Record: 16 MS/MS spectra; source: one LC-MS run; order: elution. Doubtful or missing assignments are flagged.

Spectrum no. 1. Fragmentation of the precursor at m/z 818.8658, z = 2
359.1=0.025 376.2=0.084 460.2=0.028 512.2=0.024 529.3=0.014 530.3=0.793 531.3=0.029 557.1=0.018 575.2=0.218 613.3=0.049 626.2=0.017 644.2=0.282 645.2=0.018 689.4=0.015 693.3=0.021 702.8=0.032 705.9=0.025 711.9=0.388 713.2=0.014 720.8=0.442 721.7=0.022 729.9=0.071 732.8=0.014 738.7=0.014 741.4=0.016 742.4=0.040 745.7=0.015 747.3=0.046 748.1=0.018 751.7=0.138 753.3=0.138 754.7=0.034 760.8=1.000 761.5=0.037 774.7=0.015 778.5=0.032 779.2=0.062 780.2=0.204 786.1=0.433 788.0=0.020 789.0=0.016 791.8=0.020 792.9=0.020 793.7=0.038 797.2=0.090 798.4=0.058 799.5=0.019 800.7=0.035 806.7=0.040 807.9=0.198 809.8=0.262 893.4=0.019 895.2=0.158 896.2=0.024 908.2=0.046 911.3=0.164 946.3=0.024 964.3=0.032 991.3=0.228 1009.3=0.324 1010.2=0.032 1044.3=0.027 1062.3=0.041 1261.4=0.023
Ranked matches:
#1 [TMT6plex]-ETDS[Phospho]PST[Phospho]PGK[TMT6plex], 0.85
#2 [TMT6plex]-ETDS[Phospho]PS[Phospho]TPGK[TMT6plex], 0.15
The site of the modification is ambiguous.
Peak identities, taking the likeliest candidate: 376.2: y1; 460.2: b2; 512.2: y3-H2O; 530.3: y3; 531.3: y3 M+1; 575.2: b3; 613.3: y4-H3PO4; 644.2: b4-H3PO4; 645.2: b4-H3PO4 M+1; 693.3: y4-H2O; 741.4: b5-H3PO4; 742.4: b4; 780.2: y5-H2O; 797.2: y6-H3PO4; 809.8: precursor-H2O++; 895.2: y6; 896.2: y6 M+1; 908.2: b6-H2O; 964.3: y7-H3PO4; 1009.3: b7-H3PO4; 1010.2: b7-H3PO4 M+1; 1044.3: y7-H2O; 1062.3: y7

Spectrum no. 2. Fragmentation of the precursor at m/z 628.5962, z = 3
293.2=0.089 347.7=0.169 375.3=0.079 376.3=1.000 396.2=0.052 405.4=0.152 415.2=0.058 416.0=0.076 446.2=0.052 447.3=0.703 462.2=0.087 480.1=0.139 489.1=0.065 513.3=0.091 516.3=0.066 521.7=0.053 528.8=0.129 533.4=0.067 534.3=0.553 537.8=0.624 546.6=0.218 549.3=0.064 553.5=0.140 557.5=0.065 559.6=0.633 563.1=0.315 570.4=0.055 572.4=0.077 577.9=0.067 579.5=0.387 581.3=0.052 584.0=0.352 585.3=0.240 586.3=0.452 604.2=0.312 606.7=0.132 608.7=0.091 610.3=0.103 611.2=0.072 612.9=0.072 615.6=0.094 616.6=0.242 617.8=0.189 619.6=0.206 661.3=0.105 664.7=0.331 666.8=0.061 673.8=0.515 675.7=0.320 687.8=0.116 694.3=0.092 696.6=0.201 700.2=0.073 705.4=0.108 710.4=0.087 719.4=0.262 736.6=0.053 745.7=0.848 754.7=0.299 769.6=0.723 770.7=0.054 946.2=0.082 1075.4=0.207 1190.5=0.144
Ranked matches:
#1 [TMT6plex]-TMSS[Phospho]DDEDC[Carbamidomethyl]SAK[TMT6plex], 0.85
#2 [TMT6plex]-TMS[Phospho]SDDEDC[Carbamidomethyl]SAK[TMT6plex], 0.15
The site of the modification is ambiguous.
Peak identities, taking the likeliest candidate: 347.7: y4++; 376.3: y1; 405.4: y5++; 447.3: y2; 462.2: b2; 489.1: b7-H3PO4++; 516.3: y3-H2O; 534.3: y3; 546.6: b8-H3PO4++; 549.3: b3; 666.8: b9-H2O++; 675.7: b9++; 694.3: y4; 710.4: b10-H2O++; 719.4: b10++; 745.7: b11-H2O++; 754.7: b11++; 946.2: b6; 1075.4: b7; 1190.5: b8

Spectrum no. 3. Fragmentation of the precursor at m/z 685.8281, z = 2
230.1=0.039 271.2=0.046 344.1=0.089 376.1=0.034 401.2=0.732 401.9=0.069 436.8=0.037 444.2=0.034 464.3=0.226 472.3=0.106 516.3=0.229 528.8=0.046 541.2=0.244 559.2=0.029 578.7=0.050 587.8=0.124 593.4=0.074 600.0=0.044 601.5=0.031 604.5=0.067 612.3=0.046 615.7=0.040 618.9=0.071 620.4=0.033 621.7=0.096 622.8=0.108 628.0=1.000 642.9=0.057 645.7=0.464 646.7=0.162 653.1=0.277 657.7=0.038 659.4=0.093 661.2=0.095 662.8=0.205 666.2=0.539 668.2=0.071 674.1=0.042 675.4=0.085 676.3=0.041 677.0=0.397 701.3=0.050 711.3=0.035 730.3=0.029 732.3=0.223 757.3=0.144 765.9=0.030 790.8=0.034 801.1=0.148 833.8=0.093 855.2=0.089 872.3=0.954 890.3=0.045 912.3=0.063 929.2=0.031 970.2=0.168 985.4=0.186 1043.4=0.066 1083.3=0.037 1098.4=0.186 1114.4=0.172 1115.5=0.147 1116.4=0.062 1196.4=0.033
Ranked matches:
#1 [TMT6plex]-NQSS[Phospho]EDILR, 0.50
#2 [TMT6plex]-NQS[Phospho]SEDILR, 0.45
The site of the modification is ambiguous.
Peak identities, taking the likeliest candidate: 271.2: y2-NH3; 344.1: b1; 401.2: y3; 444.2: a2; 472.3: b2; 516.3: y4; 541.2: b3-H2O; 559.2: b3; 677.0: precursor-H2O++; 757.3: b5-H3PO4; 855.2: b5; 872.3: b6-H3PO4; 970.2: b6; 985.4: b7-H3PO4; 1098.4: b8-H3PO4; 1196.4: b8

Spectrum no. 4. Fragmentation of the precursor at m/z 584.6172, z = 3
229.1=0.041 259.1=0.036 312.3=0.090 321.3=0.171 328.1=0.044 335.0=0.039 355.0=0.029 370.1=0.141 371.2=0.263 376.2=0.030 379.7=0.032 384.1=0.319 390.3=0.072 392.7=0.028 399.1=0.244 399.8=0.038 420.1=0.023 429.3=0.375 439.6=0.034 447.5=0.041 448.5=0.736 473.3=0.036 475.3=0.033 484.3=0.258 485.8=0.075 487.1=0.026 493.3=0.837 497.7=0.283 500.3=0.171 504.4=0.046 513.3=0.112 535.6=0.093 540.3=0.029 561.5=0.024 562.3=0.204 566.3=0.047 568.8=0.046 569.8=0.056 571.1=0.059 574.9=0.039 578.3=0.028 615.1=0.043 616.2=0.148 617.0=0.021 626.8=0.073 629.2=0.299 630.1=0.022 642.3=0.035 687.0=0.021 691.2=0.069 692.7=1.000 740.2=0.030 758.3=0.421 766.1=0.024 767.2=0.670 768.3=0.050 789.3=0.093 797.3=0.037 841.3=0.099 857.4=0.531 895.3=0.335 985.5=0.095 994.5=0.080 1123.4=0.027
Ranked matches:
#1 [TMT6plex]-SSS[Phospho]PVQVEEEPVR, 0.45
#2 [TMT6plex]-SS[Phospho]SPVQVEEEPVR, 0.30
#3 [TMT6plex]-S[Phospho]SSPVQVEEEPVR, 0.20
The site of the modification is ambiguous.
Peak identities, taking the likeliest candidate: 371.2: y3; 376.2: a2; 379.7: y6++; 384.1: b5++; 399.1: b6-H3PO4++; 429.3: y7++; 448.5: b6++; 484.3: y8-H2O++; 493.3: y8++; 497.7: b7++; 500.3: y4; 513.3: b8-H3PO4++; 562.3: b8++; 571.1: b3; 626.8: b9++; 629.2: y5; 630.1: y5 M+1; 642.3: b10-H3PO4++; 758.3: y6; 767.2: b5; 768.3: b5 M+1; 789.3: b12++; 857.4: y7; 895.3: b6; 985.5: y8; 994.5: b7; 1123.4: b8

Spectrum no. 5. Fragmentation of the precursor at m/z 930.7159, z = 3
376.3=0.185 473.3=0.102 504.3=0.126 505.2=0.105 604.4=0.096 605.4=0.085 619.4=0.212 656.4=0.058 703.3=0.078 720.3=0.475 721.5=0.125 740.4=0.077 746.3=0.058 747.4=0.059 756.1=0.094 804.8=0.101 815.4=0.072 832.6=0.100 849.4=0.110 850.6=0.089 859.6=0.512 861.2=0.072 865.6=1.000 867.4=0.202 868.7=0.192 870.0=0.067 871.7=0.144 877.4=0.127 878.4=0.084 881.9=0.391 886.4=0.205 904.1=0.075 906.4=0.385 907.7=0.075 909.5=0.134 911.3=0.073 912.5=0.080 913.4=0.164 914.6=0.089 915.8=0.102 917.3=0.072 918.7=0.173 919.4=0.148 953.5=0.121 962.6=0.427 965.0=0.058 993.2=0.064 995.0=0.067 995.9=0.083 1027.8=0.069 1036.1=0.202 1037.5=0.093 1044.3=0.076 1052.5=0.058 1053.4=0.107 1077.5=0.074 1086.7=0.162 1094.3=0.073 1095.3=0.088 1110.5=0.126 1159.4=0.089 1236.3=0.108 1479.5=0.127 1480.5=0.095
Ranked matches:
#1 [TMT6plex]-ALT[Phospho]DDS[Phospho]DENEEEDAFTDQK[TMT6plex], 0.90
Peak identities: 376.3: y1; 504.3: y2; 619.4: y3; 656.4: y9++; 703.3: y4-NH3; 720.3: y4; 721.5: y4 M+1; 740.4: b10++; 756.1: b11-H3PO4++; 804.8: b11++; 849.4: y5-H2O; 867.4: y5; 913.4: b14-H3PO4++; 953.5: b14-H2O++; 962.6: b14++; 1036.1: b15++; 1037.5: b16-H3PO4++; 1053.4: y7; 1077.5: b16-H2O++; 1086.7: b16++; 1236.3: b8; 1479.5: b10; 1480.5: b10 M+1

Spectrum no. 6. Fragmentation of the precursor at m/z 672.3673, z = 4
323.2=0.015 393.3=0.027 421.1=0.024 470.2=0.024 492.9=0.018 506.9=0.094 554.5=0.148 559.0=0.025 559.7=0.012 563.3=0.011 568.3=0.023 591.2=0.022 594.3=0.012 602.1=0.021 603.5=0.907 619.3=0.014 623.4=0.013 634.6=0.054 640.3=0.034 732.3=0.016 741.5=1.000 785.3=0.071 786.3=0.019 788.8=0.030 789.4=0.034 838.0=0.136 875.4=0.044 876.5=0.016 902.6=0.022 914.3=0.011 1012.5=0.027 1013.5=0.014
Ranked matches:
#1 [TMT6plex]-QPLPPLHPAVSDPRS[Phospho]PPSQK[TMT6plex], 0.80
#2 [TMT6plex]-QPLPPLHPAVS[Phospho]DPRSPPSQK[TMT6plex], 0.05
The site of the modification is ambiguous.
Peak identities, taking the likeliest candidate: 393.3: y5++; 506.9: b7++; 554.5: y8-H3PO4++ or y7++; 559.0: y13+++; 568.3: b3; 591.2: y3; 602.1: b15-H3PO4+++; 603.5: y8++; 640.3: b10++; 741.5: b12++; 785.3: y5; 786.3: y5 M+1; 788.8: y13-H3PO4++; 838.0: y13++; 875.4: b6; 876.5: b6 M+1; 902.6: b15-H3PO4++; 1012.5: b7; 1013.5: b7 M+1

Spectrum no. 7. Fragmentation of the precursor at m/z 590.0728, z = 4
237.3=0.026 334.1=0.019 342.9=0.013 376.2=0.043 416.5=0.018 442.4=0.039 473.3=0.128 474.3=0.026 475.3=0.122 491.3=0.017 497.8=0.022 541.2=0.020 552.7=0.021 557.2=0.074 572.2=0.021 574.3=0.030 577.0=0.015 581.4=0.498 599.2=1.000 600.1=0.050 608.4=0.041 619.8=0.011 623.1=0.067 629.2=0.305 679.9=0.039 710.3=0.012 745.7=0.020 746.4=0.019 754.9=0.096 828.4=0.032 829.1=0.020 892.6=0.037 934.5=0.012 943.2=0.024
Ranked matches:
#1 [TMT6plex]-K[TMT6plex]LNS[Phospho]PEETAFQTPK[TMT6plex], 0.98
Peak identities: 237.3: y2++; 376.2: y1; 442.4: b4-H3PO4++; 473.3: y2; 474.3: y2 M+1; 574.3: y3; 679.9: y10-H2O++; 754.9: b9++; 828.4: b10++; 892.6: b11++

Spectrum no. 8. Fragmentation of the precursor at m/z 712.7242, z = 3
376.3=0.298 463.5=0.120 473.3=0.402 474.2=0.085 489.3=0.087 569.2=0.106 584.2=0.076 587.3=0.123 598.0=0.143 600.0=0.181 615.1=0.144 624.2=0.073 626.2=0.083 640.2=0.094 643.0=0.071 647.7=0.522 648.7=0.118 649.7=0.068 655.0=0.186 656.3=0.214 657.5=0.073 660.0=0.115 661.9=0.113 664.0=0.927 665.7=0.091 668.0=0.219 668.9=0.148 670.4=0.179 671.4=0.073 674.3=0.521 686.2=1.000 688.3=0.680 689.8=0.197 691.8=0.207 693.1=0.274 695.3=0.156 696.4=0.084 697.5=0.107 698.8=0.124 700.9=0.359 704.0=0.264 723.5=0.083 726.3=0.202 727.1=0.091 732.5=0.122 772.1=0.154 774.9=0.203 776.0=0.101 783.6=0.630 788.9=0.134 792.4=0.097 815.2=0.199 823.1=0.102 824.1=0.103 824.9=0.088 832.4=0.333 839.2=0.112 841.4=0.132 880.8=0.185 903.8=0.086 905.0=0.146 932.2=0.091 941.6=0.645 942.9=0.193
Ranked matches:
#1 [TMT6plex]-QDSLVINLNRS[Phospho]NPK[TMT6plex], 0.60
#2 [TMT6plex]-QDS[Phospho]LVINLNRSNPK[TMT6plex], 0.40
The site of the modification is ambiguous.
Peak identities, taking the likeliest candidate: 376.3: y1; 473.3: y2 or b2; 569.2: y7++ or y3-H2O; 587.3: y3; 626.2: y8++; 656.3: y4-H3PO4 or b4-NH3; 691.8: b10++; 732.5: y10++; 783.6: b12-H3PO4++ or y12-H3PO4++; 788.9: y11++; 832.4: y12++ or b12++

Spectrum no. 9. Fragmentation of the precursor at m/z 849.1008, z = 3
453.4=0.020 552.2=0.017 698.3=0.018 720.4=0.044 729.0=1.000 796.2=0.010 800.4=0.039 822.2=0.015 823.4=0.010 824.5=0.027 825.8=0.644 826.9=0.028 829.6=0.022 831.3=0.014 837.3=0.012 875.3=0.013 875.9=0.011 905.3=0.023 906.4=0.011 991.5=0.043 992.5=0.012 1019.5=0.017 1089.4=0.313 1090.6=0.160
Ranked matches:
#1 [TMT6plex]-ALSAGS[Phospho]PPVPPGWNPNSSSGK[TMT6plex], 0.65
#2 [TMT6plex]-ALS[Phospho]AGSPPVPPGWNPNSSSGK[TMT6plex], 0.20
The site of the modification is ambiguous.
Peak identities, taking the likeliest candidate: 453.4: y7++; 698.3: b6-H3PO4; 729.0: y12++; 905.3: y7; 906.4: y7 M+1; 991.5: b9-H3PO4; 992.5: b9-H3PO4 M+1; 1089.4: b9; 1090.6: b9 M+1

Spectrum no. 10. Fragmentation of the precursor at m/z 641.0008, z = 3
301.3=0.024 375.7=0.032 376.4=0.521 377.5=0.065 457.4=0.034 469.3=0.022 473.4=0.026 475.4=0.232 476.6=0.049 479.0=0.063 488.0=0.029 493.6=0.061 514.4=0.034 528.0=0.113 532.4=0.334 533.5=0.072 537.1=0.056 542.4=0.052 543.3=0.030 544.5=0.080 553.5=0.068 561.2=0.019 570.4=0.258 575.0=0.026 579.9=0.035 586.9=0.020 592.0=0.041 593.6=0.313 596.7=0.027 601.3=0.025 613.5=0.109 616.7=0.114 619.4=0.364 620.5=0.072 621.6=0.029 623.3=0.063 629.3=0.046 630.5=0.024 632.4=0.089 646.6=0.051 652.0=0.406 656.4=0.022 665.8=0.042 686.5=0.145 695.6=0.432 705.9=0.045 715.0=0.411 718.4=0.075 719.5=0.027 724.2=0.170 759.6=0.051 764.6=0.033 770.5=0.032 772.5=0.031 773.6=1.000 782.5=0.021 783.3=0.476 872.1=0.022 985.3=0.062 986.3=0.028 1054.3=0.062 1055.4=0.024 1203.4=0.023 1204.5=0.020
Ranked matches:
#1 [TMT6plex]-APS[Phospho]YSGLSMVSGVK[TMT6plex], 0.40
#2 [TMT6plex]-APSYS[Phospho]GLSMVSGVK[TMT6plex], 0.40
#3 [TMT6plex]-APSY[Phospho]SGLSMVSGVK[TMT6plex], 0.10
#4 [TMT6plex]-APSYSGLS[Phospho]MVSGVK[TMT6plex], 0.10
The site of the modification is ambiguous.
Peak identities, taking the likeliest candidate: 301.3: b1; 376.4: y1; 377.5: y1 M+1; 475.4: y2; 514.4: y3-H2O; 528.0: b8-H2O++; 532.4: y3; 533.5: y3 M+1; 553.5: b9-H3PO4++; 593.6: b9-H2O++; 619.4: y4; 620.5: y4 M+1; 652.0: b10++; 686.5: b11-H2O++; 695.6: b11++; 715.0: b12-H2O++; 724.2: b12++ or b13-H3PO4++; 773.6: b13++

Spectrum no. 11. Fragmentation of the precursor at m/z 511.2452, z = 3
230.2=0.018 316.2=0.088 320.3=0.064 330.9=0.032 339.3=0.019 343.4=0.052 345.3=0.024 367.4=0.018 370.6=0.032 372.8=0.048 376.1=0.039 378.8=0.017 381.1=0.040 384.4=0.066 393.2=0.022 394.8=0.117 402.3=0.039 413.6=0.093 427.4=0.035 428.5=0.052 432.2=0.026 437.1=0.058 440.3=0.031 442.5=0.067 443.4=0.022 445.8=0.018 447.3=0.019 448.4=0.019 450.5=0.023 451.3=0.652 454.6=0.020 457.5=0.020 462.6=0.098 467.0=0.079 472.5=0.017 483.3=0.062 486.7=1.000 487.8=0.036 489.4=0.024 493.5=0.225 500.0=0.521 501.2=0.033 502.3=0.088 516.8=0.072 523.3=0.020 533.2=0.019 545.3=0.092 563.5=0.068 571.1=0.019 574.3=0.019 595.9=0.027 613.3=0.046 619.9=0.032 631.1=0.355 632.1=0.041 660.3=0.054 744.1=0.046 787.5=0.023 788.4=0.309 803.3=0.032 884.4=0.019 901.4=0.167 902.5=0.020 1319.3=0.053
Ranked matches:
#1 [TMT6plex]-AMLDQLMGTS[Phospho]R, 0.95
#2 [TMT6plex]-AMLDQLMGT[Phospho]SR, 0.05
The site of the modification is ambiguous.
Peak identities, taking the likeliest candidate: 316.2: y5++; 345.3: y3-H3PO4; 372.8: y6++; 394.8: b5++; 402.3: y4-H3PO4; 432.2: b2; 451.3: b6++; 500.0: y4; 501.2: y4 M+1; 502.3: y9-H3PO4++; 516.8: b7++; 533.2: y5-H3PO4; 545.3: b3 or b8++; 595.9: b9++; 631.1: y5; 632.1: y5 M+1; 660.3: b4; 744.1: y6; 788.4: b5; 901.4: b6; 902.5: b6 M+1

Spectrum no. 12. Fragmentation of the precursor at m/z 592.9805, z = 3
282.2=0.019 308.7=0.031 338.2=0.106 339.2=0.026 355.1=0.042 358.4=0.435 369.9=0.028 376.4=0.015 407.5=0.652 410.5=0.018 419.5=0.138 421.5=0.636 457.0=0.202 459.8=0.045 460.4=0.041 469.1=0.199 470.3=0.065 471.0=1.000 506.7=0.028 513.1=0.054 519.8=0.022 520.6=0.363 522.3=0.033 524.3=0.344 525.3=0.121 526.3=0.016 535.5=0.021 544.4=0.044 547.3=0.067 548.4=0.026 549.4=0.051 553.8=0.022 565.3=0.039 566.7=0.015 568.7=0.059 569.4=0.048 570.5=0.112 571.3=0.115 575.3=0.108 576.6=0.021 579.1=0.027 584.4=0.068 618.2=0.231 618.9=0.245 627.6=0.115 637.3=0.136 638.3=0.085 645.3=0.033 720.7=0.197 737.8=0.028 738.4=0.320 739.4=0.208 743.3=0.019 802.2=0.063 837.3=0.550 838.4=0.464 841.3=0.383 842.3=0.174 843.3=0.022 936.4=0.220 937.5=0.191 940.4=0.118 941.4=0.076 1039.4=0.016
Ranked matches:
#1 [TMT6plex]-AYT[Phospho]PVVVTLWYR, 0.95
#2 [TMT6plex]-AY[Phospho]TPVVVTLWYR, 0.05
The site of the modification is ambiguous.
Peak identities, taking the likeliest candidate: 338.2: y2; 419.5: y6++; 421.5: b6-H3PO4++ or b5++; 469.1: y7++; 471.0: b6++; 520.6: b7++; 524.3: y3; 525.3: y3 M+1; 547.3: b3-H3PO4; 548.4: b3-H3PO4 M+1; 570.5: b8++; 618.2: b9-H2O++; 627.6: b9++; 637.3: y4; 645.3: b3; 720.7: b10++; 738.4: y5; 743.3: b5-H3PO4; 837.3: y6; 841.3: b5; 842.3: b5 M+1; 936.4: y7; 940.4: b6; 1039.4: b7

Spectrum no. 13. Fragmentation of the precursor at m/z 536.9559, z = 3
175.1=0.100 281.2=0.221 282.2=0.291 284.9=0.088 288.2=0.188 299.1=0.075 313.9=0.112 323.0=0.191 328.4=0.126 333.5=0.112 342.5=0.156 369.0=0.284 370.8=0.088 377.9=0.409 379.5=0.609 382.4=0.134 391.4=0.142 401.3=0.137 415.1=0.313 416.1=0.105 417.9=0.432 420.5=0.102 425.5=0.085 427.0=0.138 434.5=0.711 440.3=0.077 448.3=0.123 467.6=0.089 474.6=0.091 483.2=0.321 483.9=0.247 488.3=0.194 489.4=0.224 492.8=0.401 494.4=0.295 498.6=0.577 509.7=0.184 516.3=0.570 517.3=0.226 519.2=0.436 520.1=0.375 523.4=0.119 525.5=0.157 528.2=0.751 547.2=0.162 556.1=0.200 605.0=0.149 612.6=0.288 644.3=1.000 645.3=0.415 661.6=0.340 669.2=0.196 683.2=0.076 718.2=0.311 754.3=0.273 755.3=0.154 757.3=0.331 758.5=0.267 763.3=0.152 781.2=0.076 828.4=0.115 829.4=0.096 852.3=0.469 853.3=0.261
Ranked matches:
#1 [TMT6plex]-SIS[Phospho]PSALQDLLR, 0.70
#2 [TMT6plex]-S[Phospho]ISPSALQDLLR, 0.25
The site of the modification is ambiguous.
Peak identities, taking the likeliest candidate: 175.1: y1; 288.2: y2; 377.9: b6-H3PO4++; 379.5: y6++; 401.3: y3; 415.1: y7++; 417.9: b6-H2O++; 434.5: b7-H3PO4++; 483.2: b7++; 516.3: y4; 517.3: y4 M+1; 547.2: b8++; 605.0: b9++; 612.6: b10-H3PO4++; 644.3: y5; 645.3: y5 M+1; 661.6: b10++; 669.2: b11-H3PO4++; 683.2: b5-H3PO4; 718.2: b11++; 757.3: y6; 763.3: b5-H2O; 781.2: b5; 828.4: y7; 852.3: b6; 853.3: b6 M+1

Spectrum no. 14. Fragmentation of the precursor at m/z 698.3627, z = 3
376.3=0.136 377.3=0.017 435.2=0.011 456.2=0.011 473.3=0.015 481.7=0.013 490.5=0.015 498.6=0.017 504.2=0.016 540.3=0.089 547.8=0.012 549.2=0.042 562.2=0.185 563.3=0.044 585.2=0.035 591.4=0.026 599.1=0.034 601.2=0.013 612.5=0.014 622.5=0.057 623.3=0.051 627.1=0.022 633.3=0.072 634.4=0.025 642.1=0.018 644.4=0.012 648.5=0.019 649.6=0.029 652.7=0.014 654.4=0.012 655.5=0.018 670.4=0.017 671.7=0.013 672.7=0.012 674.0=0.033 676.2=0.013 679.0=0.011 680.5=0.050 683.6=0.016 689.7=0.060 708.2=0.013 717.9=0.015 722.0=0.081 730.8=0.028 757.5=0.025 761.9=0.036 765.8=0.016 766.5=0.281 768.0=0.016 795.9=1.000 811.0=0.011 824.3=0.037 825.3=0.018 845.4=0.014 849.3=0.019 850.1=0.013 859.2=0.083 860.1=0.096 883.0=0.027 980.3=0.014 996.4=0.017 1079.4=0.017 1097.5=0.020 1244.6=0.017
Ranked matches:
#1 [TMT6plex]-SQS[Phospho]IVSSVFSEAWK[TMT6plex], 0.50
#2 [TMT6plex]-S[Phospho]QSIVSSVFSEAWK[TMT6plex], 0.30
#3 [TMT6plex]-SQSIVS[Phospho]SVFSEAWK[TMT6plex], 0.15
The site of the modification is ambiguous.
Peak identities, taking the likeliest candidate: 376.3: y1; 377.3: y1 M+1; 540.3: b8-H2O++; 549.2: b8++; 562.2: y2; 563.3: y2 M+1; 633.3: y3; 634.4: y3 M+1; 722.0: b11-H2O++; 730.8: b11++; 757.5: b12-H2O++; 766.5: b12++; 824.3: b5; 825.3: b5 M+1; 859.2: b13++

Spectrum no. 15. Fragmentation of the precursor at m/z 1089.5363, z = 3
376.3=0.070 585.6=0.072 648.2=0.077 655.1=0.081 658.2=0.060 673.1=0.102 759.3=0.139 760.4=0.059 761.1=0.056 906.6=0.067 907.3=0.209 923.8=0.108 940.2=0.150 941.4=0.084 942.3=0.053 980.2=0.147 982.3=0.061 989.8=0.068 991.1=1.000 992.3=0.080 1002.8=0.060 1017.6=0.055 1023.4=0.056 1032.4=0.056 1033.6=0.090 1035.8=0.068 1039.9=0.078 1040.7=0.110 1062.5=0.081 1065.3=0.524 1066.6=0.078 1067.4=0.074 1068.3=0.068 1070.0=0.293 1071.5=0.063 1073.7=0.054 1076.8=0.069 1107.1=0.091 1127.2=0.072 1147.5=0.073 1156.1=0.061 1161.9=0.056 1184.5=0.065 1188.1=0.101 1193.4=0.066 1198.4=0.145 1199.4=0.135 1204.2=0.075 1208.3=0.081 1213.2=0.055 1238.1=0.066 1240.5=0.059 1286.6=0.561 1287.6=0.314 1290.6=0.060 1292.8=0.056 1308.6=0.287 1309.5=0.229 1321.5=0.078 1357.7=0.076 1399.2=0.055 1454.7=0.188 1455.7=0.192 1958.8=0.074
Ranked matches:
#1 [TMT6plex]-NQGETPTTEVPAPFFLPASLSANNT[Phospho]PTR, 0.50
#2 [TMT6plex]-NQGETPTTEVPAPFFLPASLS[Phospho]ANNTPTR, 0.15
#3 [TMT6plex]-NQGETPTTEVPAPFFLPASLSANNTPT[Phospho]R, 0.10
#4 [TMT6plex]-NQGETPTTEVPAPFFLPAS[Phospho]LSANNTPTR, 0.10
The site of the modification is ambiguous.
Peak identities, taking the likeliest candidate: 658.2: b4; 759.3: b5; 760.4: b5 M+1; 907.3: y16++; 923.8: b15++; 940.2: y8; 980.2: b16++; 991.1: y18++; 1040.7: y19++; 1193.4: y11-H2O; 1286.6: b10; 1287.6: b10 M+1; 1290.6: y12-H2O; 1308.6: y12; 1309.5: y12 M+1; 1454.7: b12; 1455.7: b12 M+1

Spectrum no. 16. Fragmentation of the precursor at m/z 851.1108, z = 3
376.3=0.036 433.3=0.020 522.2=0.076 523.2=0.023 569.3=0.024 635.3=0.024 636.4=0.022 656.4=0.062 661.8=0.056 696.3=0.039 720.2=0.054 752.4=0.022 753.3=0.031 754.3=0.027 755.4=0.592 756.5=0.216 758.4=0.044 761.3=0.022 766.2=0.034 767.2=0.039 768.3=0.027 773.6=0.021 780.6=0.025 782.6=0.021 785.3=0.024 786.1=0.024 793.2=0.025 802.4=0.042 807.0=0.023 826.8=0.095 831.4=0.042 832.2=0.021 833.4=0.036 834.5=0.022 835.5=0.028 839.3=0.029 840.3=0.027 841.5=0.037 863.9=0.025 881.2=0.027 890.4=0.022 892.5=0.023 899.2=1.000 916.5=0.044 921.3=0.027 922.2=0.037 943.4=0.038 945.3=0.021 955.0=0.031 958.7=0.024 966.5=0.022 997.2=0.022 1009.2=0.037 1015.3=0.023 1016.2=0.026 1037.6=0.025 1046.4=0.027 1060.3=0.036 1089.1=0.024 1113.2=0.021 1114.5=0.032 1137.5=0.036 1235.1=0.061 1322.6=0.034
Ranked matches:
#1 [TMT6plex]-TIVLVPS[Phospho]PLGQQQDMIFEAR, 0.99
Peak identities: 522.2: y4; 523.2: y4 M+1; 635.3: y5; 656.4: b4; 661.8: y11++; 755.4: b5; 756.5: b5 M+1; 766.2: y6; 826.8: b13-H2O++; 899.2: y15++; 966.5: b16-H3PO4++; 1137.5: y9; 1322.6: y11

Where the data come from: The sample is from Homo sapiens. The study examines how short (3 h) amino acid withdrawal remodels the phosphoproteome of cytosolic and nuclear fractions of HEK293T cells. Fractionated samples from fed and starved cells were combined by TMT labelling, enriched for phosphopeptides and split into high-pH fractions. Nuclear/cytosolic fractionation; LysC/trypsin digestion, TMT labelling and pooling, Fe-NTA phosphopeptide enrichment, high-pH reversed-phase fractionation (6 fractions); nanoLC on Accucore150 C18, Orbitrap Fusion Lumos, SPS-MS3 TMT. Recorded for this sample: strain: HEK293T; material: cells; extract: phosphopeptide enrichment (Fe-NTA); fraction: 1. Cleaved with trypsin. Instrument: Orbitrap Fusion Lumos; fragmentation: CID. Expect fragment mass errors of up to 0.5 m/z.